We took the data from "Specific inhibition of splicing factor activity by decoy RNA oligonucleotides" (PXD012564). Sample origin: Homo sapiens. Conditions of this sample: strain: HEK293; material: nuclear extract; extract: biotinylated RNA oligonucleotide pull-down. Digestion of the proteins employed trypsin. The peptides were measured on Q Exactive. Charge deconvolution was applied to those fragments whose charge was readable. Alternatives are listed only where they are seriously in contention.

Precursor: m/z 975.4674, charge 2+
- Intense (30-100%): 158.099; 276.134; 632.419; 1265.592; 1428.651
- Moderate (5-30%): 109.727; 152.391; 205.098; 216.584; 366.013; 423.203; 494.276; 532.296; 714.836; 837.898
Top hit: GFAFVYFENVDDAKEAK 0.90
PTMs: none | Elemental formula: C91H128N20O28 | Error: -0.2 ppm | Bond coverage: 5 of 16 | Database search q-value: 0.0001 | Species: Homo sapiens | Observed mass: 1948.920 Da | Order taken from the database: G1-F2, F7-K17
Matched peaks:
b2: 205.098
b3: 276.134
b4: 423.203
y12++: 714.836
y14++: 837.898
y11: 1265.592
y12: 1428.651